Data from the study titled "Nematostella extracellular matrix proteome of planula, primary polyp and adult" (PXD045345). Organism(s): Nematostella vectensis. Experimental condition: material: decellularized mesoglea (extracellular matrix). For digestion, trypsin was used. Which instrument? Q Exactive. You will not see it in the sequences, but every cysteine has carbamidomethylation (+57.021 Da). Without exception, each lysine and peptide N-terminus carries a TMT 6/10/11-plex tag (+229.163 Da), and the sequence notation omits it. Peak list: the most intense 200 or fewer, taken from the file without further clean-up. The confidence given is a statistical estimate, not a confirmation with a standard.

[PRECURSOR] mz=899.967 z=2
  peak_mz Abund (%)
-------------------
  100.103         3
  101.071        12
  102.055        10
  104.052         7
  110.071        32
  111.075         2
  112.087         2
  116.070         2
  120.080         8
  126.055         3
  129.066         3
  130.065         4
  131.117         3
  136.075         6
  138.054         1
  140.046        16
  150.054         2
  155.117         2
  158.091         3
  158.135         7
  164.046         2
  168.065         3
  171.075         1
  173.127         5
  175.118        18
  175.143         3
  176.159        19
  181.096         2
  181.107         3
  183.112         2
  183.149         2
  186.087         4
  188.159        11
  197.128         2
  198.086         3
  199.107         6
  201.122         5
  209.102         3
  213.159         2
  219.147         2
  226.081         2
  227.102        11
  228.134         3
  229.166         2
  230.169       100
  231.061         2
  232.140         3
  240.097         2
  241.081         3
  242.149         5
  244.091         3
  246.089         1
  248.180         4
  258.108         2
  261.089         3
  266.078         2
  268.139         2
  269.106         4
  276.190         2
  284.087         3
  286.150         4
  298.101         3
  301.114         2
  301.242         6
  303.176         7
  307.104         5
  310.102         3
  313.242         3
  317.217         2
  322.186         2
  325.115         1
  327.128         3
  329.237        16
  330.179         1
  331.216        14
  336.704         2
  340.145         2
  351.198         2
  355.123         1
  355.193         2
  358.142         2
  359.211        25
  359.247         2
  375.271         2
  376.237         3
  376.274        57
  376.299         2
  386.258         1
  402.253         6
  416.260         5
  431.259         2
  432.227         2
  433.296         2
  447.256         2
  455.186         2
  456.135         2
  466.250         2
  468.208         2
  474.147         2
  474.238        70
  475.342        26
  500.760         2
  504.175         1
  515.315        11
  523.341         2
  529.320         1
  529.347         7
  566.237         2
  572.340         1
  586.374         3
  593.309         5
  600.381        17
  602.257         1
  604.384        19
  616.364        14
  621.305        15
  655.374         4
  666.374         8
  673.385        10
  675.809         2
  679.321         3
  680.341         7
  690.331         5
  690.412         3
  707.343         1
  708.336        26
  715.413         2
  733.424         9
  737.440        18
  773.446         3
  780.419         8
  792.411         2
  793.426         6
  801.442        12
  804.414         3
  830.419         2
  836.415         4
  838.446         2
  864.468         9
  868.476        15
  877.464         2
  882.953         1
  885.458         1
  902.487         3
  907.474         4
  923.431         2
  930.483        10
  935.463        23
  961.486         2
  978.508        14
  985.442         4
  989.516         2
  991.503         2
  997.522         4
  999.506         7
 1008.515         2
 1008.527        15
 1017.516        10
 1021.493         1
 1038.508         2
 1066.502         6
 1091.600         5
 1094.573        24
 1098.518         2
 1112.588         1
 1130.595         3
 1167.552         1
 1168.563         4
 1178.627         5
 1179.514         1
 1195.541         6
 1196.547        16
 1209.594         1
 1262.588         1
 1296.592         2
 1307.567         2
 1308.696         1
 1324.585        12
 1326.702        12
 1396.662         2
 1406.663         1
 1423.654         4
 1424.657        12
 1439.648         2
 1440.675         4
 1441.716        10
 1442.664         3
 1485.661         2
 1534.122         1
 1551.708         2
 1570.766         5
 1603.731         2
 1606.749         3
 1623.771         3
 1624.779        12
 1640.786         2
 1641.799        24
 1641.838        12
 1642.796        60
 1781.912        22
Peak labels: 376.274 -> y1 | 475.342 -> y2 | 604.384 -> y3 | 733.424 -> y4 | 864.468 -> y5 | 978.508 -> y6 | 1091.600 -> y7 | 1178.627 -> y8 | 359.211 -> b1 | 474.238 -> b2 | 621.305 -> b3 | 708.336 -> b4 | 935.463 -> b6 | 1066.502 -> b7 | 1195.541 -> b8 | 1324.585 -> b9 | 1423.654 -> b10 | 359.247 -> y1-NH3 | 586.374 -> y3-H2O | 715.413 -> y4-H2O | 961.486 -> y6-NH3 | 690.331 -> b4-H2O | 1307.567 -> b9-NH3 | 331.216 -> a1 | 593.309 -> a3 | 680.341 -> a4 | 907.474 -> a6 | 1038.508 -> a7 | 1167.552 -> a8 | 1296.592 -> a9 | 504.175 -> int NMEE | 102.055 -> imm(E) | 104.052 -> imm(M) | 120.080 -> imm(F) | 230.169 -> intact tag
Candidate: EDFSLNMEEVK - secure, 99%
PTMs: only the fixed ones | Monoisotopic mass: 1797.9224 Da | Explained intensity: 37% | Backbone bonds with an ion: 10 of 10 | Observed mass: 1797.919 Da